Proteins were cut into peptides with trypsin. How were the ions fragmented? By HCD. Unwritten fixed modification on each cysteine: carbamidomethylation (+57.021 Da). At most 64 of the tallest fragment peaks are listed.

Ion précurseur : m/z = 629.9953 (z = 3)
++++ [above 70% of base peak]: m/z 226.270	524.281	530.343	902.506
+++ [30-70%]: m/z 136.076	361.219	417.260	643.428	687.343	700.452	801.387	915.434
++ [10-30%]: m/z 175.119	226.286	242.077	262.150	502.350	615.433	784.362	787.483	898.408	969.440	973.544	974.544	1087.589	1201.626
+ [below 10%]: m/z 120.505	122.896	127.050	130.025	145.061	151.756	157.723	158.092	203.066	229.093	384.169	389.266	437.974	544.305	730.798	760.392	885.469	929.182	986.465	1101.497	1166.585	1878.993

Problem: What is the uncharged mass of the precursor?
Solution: Using (m/z − 1.00728) × 3, the mass is 1886.964 Da.

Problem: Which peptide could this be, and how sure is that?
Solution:
  RFIILGSDANNYYVSR, near certain

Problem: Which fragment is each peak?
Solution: [(127.050, "GS-H2O internal"), (136.076, "Imm-Y"), (145.061, "GS internal"), (158.092, "y1-NH3"), (175.119, "y1"), (203.066, "SD internal"), (229.093, "NN internal"), (262.150, "y2"), (361.219, "y3"), (389.266, "a3"), (417.260, "b3"), (502.350, "a4"), (524.281, "y4"), (530.343, "b4"), (544.305, "b10++"), (615.433, "a5"), (643.428, "b5"), (687.343, "y5"), (700.452, "b6"), (784.362, "y6-NH3"), (787.483, "b7"), (801.387, "y6"), (898.408, "y7-NH3"), (902.506, "b8"), (915.434, "y7"), (969.440, "y8-NH3"), (973.544, "b9"), (974.544, "b9 iso1"), (986.465, "y8"), (1087.589, "b10"), (1101.497, "y9"), (1201.626, "b11")]

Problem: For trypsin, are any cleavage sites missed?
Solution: Yes, 1; the enzyme did not cut after R1.

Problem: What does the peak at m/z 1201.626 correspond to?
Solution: That peak, m/z 1201.626, is b11: the first 11 residues (RFIILGSDANN), charge 1+.

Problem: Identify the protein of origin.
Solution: TROVE domain-containing protein (CHLRE_17g726850v5, A0A2K3CQP7, Chlamydomonas reinhardtii), residues 54 to 69.